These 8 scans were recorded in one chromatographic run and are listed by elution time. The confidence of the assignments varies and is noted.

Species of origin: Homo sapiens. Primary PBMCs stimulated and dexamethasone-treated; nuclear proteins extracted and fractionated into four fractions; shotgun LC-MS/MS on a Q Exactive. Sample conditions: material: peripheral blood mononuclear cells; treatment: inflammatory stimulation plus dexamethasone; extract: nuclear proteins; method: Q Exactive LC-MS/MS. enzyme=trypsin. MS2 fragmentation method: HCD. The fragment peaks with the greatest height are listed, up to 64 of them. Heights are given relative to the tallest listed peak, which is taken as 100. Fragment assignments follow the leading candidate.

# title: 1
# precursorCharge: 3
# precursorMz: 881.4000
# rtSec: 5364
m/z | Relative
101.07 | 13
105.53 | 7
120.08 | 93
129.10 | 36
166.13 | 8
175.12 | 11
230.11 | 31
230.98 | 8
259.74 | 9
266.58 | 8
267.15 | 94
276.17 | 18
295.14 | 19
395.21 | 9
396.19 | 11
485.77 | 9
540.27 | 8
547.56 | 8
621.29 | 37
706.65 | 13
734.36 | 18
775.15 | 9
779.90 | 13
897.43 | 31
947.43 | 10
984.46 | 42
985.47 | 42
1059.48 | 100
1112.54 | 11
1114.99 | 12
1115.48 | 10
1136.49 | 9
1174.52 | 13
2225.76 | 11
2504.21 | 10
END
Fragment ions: y1 175.12 | y2 276.17 | y5 621.29 | y6 734.36 | y7 897.43 | y8 984.46 | y9 1112.54 | y17 2+ 1059.48 | b2 295.14 | b3 396.19 | y18-NH3 2+ 1114.99 | b19-H2O 2+ 1174.52 | a2 267.15 | internal TQ 230.11 | immonium Q 101.07 | immonium F 120.08 | y8 isotope 985.47
Peptide call: FFTQPEKDFC[Carbamidomethyl]NDKSYISEETR picked at isotope +1
Probability correct: 0.65
Runners-up: FFTQ[Deamidated]PEKDFC[Carbamidomethyl]NDKSYISEETR (0.20)
Source protein: Sister chromatid cohesion protein PDS5 homolog A (PDS5A, Q29RF7)
Protein's organism: Homo sapiens
Observed mass: 2641.178 Da (M+1 peak)

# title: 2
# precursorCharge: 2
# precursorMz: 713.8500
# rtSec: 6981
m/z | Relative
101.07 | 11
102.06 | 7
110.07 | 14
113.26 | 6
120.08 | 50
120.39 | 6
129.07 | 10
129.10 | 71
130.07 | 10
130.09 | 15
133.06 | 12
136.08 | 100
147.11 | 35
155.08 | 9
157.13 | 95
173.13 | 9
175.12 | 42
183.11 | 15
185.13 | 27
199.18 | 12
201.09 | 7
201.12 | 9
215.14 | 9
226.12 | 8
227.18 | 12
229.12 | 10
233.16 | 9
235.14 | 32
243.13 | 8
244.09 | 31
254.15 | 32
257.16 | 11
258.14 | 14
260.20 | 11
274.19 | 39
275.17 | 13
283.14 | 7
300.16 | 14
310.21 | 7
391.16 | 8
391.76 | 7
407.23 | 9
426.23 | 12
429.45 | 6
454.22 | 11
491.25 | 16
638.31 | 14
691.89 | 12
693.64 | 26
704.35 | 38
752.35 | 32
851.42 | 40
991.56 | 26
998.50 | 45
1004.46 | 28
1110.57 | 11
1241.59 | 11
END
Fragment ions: y1 147.11 | y2 275.17 | y4 491.25 | y5 638.31 | y6 752.35 | y7 851.42 | y8 998.50 | y10 1241.59 | b2 185.13 | b3 300.16 | y1-H2O 129.10 | y1-NH3 130.09 | y2-H2O 257.16 | y2-NH3 258.14 | a2 157.13 | precursor-H2O 2+ 704.35 | internal DQF 391.16 | immonium Q 101.07 | immonium E 102.06 | immonium F 120.08
Peptide call: ALDQFVNFSEQK picked at isotope +1
Probability correct: 0.85
Runners-up: ALDQ[Deamidated]FVNFSEQK (0.05)
Source protein: Structural maintenance of chromosomes protein 3 (SMC3, Q9UQE7)
Protein's organism: Homo sapiens
Observed mass: 1425.685 Da (M+1 peak)

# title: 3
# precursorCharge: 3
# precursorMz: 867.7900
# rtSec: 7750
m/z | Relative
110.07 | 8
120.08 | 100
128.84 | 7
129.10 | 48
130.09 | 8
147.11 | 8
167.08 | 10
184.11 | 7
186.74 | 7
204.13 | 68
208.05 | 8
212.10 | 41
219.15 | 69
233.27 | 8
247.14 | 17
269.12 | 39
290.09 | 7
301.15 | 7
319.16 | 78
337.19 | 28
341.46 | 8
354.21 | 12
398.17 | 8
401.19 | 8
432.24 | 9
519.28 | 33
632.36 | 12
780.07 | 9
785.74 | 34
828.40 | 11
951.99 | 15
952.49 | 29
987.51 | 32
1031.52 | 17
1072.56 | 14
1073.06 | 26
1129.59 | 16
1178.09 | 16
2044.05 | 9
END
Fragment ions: y1 147.11 | y2 204.13 | y3 319.16 | y4 432.24 | y5 519.28 | y6 632.36 | y18 2+ 951.99 | y19 2+ 987.51 | y21 2+ 1072.56 | y22 2+ 1129.59 | y23 3+ 785.74 | b2 247.14 | y1-H2O 129.10 | y1-NH3 130.09 | y3-H2O 301.15 | a2 219.15 | internal PN-CO 184.11 | internal PN 212.10 | internal PNG 269.12 | immonium F 120.08 | y18 2+ isotope 952.49 | y21 2+ isotope 1073.06
Peptide call: VFPNGLASQEGTIQKGNEVLSIN[Deamidated]GK
Probability correct: 0.99
Source protein: Pro-interleukin-16 (IL16, Q14005)
Protein's organism: Homo sapiens
Observed mass: 2600.348 Da

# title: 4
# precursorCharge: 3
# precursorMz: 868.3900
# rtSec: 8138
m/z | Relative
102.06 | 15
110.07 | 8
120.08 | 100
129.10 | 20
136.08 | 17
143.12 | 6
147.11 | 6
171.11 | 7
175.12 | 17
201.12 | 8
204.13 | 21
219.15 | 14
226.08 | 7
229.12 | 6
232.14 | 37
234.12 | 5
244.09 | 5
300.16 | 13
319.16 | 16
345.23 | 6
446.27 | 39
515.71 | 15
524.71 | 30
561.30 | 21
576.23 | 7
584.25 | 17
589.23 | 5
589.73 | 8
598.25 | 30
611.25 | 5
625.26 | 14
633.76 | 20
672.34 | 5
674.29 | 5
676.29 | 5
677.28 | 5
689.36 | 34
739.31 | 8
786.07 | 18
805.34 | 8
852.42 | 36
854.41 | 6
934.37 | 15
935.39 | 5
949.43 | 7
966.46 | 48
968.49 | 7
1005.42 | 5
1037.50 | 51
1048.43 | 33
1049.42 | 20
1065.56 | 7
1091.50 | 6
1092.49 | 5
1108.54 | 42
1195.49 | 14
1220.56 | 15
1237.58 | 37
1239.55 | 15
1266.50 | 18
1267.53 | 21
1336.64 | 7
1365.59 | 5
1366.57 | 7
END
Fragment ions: y1 175.12 | y2 232.14 | y3 345.23 | y4 446.27 | y5 561.30 | y6 689.36 | y7 852.42 | y8 966.46 | y9 1037.50 | y10 1108.54 | y11 1237.58 | y12 1336.64 | b5 676.29 | b6 805.34 | b7 934.37 | b8 1048.43 | b8 2+ 524.71 | b9 1195.49 | b9 2+ 598.25 | b10 1266.50 | b10 2+ 633.76 | b11 1365.59 | y6-NH3 672.34 | y8-NH3 949.43 | y10-NH3 1091.50 | y11-NH3 1220.56 | b8-H2O 2+ 515.71 | b9-H2O 2+ 589.23 | b9-NH3 2+ 589.73 | b10-NH3 2+ 625.26 | b11-H2O 2+ 674.29 | b12-NH3 2+ 739.31 | internal AV-CO 143.12 | internal AV 171.11 | internal VE-CO 201.12 | internal EN-H2O 226.08 | internal VE 229.12 | internal EN 244.09 | internal AVE 300.16 | immonium E 102.06 | immonium F 120.08 | immonium Y 136.08
Peptide call: QMREMEENFAVEAANYQDTIGR picked at isotope +1
Probability correct: 0.90
Source protein: Vimentin (VIM, P08670)
Protein's organism: Homo sapiens
Observed mass: 2602.148 Da (M+1 peak)

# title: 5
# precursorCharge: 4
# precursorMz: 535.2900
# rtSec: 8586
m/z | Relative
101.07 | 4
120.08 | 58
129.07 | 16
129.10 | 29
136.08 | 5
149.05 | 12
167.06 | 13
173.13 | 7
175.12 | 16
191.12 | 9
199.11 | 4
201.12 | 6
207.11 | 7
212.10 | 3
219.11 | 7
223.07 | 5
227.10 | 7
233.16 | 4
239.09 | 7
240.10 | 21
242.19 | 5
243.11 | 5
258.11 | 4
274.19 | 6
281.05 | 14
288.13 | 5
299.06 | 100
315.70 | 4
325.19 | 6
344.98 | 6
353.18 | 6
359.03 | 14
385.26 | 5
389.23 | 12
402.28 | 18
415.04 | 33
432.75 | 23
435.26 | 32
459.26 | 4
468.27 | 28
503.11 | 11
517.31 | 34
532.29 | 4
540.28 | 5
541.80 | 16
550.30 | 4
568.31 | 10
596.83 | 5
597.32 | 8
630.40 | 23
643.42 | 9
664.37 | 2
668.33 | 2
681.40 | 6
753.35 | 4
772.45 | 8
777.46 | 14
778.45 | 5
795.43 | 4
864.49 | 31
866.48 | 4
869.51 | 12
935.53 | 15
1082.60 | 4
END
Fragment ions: y1 175.12 | y2 274.19 | y3 402.28 | y4 517.31 | y5 630.40 | y5 2+ 315.70 | y6 777.46 | y6 2+ 389.23 | y7 864.49 | y7 2+ 432.75 | y8 935.53 | y8 2+ 468.27 | y9 1082.60 | y9 2+ 541.80 | b2 258.11 | y3-NH3 385.26 | y8-H2O 2+ 459.26 | y10-H2O 2+ 596.83 | y10-NH3 2+ 597.32 | b2-H2O 240.10 | b3-H2O 353.18 | b5-H2O 568.31 | b6-H2O 681.40 | b7-H2O 795.43 | internal SL-CO 173.13 | internal FA-CO 191.12 | internal SL 201.12 | internal FA 219.11 | internal IK 242.19 | internal NQ 243.11 | immonium Q 101.07 | immonium F 120.08
Peptide call: EQIKSLNNQFASFIDKVR picked at isotope +1
Probability correct: 0.85
Runners-up: other (0.15)
Source protein: Keratin, type II cytoskeletal 1 (KRT1, P04264)
Protein's organism: Homo sapiens
Observed mass: 2137.131 Da (M+1 peak)

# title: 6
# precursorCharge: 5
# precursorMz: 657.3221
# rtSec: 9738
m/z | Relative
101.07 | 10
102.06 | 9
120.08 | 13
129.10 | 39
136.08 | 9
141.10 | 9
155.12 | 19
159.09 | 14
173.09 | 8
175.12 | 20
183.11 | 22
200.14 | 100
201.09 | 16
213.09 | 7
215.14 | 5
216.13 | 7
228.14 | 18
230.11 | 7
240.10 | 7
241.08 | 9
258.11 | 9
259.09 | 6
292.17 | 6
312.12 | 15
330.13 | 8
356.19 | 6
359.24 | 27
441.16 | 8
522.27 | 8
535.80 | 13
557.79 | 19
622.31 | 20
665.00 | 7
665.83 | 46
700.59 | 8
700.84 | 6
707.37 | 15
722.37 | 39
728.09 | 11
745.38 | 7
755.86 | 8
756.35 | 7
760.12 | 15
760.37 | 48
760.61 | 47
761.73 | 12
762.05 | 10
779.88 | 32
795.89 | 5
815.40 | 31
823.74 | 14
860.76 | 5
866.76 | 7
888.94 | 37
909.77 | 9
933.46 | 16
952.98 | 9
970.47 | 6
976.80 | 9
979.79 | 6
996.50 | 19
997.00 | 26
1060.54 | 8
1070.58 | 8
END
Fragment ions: y1 175.12 | y3 359.24 | y9 2+ 522.27 | y10 2+ 557.79 | y11 2+ 622.31 | y12 2+ 665.83 | y13 2+ 722.37 | y14 2+ 779.88 | y15 2+ 815.40 | y16 2+ 888.94 | y17 2+ 952.98 | y18 2+ 996.50 | y19 2+ 1060.54 | y19 3+ 707.37 | y20 3+ 761.73 | y21 3+ 823.74 | y22 3+ 866.76 | y23 3+ 909.77 | y24 3+ 933.46 | b2 228.14 | b3 356.19 | a2 200.14 | internal EA-CO 173.09 | internal EA 201.09 | internal KS 216.13 | internal QE-CO 230.11 | internal QE-H2O 240.10 | internal EE-H2O 241.08 | internal QE 258.11 | internal EE 259.09 | internal YK 292.17 | internal EAE-H2O 312.12 | internal EAE 330.13 | immonium Q 101.07 | immonium E 102.06 | immonium F 120.08 | immonium Y 136.08 | immonium W 159.09 | y18 2+ isotope 997.00
Peptide call: NLQEAEEWYKSKFADLSEAANRNNDALR
Probability correct: 0.99
Source protein: Vimentin (VIM, P08670)
Protein's organism: Homo sapiens
Observed mass: 3281.574 Da

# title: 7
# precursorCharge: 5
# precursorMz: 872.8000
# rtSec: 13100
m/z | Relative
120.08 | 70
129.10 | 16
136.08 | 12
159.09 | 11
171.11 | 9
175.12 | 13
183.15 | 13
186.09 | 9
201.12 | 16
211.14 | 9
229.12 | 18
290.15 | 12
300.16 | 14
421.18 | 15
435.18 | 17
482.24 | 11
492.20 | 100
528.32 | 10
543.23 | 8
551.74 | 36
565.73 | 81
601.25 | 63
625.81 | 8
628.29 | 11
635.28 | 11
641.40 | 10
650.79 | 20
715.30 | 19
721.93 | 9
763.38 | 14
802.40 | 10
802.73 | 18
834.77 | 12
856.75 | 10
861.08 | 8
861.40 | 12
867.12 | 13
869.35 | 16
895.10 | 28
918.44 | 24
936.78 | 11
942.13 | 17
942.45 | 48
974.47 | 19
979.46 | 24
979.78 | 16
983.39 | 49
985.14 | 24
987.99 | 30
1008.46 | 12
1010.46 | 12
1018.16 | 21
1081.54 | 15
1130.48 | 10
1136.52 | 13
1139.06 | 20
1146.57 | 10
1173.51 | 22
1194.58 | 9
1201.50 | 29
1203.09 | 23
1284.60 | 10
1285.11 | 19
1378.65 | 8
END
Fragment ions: y1 175.12 | y5 635.28 | y6 763.38 | y8 1008.46 | y9 1136.52 | y11 1378.65 | y16 2+ 974.47 | y18 2+ 1081.54 | y19 2+ 1139.06 | y20 2+ 1203.09 | y20 3+ 802.40 | y21 3+ 856.75 | y23 3+ 918.44 | y25 3+ 985.14 | y26 3+ 1018.16 | y20-NH3 2+ 1194.58 | internal AVE 300.16 | immonium F 120.08 | immonium Y 136.08 | y20 3+ isotope 802.73
Peptide call: [Acetyl]-QMREMEENFAVEAANYQDTIGRLQDEIQNMKEEMAR
Probability correct: 0.90
Source protein: Vimentin (VIM, P08670)
Protein's organism: Homo sapiens
Observed mass: 4358.964 Da

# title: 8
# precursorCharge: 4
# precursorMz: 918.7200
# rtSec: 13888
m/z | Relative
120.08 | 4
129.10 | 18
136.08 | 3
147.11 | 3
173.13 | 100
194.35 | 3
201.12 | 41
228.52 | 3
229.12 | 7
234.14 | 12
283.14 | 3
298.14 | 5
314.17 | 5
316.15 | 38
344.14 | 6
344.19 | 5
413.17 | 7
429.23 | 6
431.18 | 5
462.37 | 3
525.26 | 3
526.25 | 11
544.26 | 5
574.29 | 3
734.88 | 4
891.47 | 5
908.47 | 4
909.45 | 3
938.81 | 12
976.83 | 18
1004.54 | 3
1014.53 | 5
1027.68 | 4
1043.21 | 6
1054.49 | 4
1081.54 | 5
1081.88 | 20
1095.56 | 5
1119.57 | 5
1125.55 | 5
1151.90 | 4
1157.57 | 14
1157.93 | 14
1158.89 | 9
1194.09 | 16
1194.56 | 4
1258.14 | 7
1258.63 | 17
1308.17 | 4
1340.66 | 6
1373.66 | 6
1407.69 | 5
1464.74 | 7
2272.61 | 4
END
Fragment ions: y1 147.11 | y2 234.14 | y4 525.26 | y9 1054.49 | y10 1125.55 | y12 1340.66 | y13 2+ 734.88 | y16 2+ 891.47 | y21 2+ 1194.56 | y22 2+ 1258.63 | y23 2+ 1308.17 | y26 2+ 1464.74 | y26 3+ 976.83 | y27 3+ 1014.53 | y29 3+ 1081.88 | y30 3+ 1119.57 | y31 3+ 1157.93 | b2 201.12 | b3 316.15 | b4 429.23 | b5 544.26 | y1-H2O 129.10 | y3-H2O 344.19 | b3-H2O 298.14 | b5-H2O 526.25 | b21-H2O 2+ 1157.57 | a2 173.13 | internal LD 229.12 | internal IAE 314.17 | internal DLD 344.14 | internal DLDS 431.18 | immonium Y 136.08
Peptide call: SLDLDSIIAEVKAQYEDIAQ[Deamidated]KSKAEAESLYQSK
Probability correct: 0.80
Runners-up: SLDLDSIIAEVKAQYEDIAQKSKAEAESLYQSK picked at isotope +1 (0.10); SLDLDSIIAEVKAQ[Deamidated]YEDIAQKSKAEAESLYQSK (0.10)
Source protein: Keratin, type II cytoskeletal 1 (KRT1, P04264)
Protein's organism: Homo sapiens
Observed mass: 3670.851 Da